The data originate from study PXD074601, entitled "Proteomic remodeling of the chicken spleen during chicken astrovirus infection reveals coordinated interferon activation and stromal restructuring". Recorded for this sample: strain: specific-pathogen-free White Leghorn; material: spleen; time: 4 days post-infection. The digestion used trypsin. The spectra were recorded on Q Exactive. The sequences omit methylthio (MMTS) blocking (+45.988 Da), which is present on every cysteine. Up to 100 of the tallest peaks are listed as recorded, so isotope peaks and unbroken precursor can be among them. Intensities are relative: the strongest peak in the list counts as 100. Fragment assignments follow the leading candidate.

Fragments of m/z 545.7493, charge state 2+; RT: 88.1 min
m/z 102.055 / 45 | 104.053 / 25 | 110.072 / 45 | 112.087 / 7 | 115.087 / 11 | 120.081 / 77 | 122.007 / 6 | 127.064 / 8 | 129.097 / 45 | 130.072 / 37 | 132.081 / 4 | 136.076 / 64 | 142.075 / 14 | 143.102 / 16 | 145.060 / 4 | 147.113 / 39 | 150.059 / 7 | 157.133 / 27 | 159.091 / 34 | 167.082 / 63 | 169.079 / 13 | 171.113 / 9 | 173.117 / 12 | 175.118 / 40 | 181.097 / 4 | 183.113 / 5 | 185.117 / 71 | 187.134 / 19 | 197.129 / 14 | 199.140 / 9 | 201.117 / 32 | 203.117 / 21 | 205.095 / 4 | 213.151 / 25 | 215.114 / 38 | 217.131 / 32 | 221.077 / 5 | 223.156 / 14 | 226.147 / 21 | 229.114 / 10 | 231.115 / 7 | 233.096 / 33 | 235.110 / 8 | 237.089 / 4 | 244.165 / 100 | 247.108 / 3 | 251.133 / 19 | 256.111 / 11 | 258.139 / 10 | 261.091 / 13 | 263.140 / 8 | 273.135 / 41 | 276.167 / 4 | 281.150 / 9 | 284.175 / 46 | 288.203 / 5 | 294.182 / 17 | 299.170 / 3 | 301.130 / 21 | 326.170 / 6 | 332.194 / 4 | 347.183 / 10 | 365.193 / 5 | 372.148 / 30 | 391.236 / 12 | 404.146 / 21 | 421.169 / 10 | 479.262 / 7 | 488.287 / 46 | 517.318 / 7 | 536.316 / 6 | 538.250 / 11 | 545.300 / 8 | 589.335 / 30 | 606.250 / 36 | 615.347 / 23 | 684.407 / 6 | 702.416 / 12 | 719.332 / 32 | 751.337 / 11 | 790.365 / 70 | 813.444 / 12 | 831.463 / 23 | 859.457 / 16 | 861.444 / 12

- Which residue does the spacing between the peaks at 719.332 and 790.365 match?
  They sit 71.033 apart, and that matches alanine (A) (residue mass 71.037).

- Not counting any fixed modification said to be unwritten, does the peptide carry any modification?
  No, nothing to report.

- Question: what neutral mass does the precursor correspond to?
  1089.484 Da, obtained as 2 × (m/z − 1.00728).

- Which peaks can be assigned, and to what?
  m/z 175.118: y1+ +R
m/z 421.169: y3+ +PC
m/z 606.250: y5+ +GQ
m/z 719.332: y6+ +I
m/z 790.365: y7+ +A
m/z 301.130: b2+ +NW
m/z 404.146: y3-NH3+
m/z 273.135: a2+
m/z 112.087: Imm-R-NH3
m/z 159.091: Imm-W

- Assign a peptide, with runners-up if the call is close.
  NWAIGQPCR [very high, 98%]

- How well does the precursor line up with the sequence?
  The calculated value is m/z 545.7497, and the resulting error is -0.7 ppm.

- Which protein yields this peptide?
  Tandem PRG2/PRG3 pair (PGR2/3, A0A1L1RYE4), residues 114 to 122.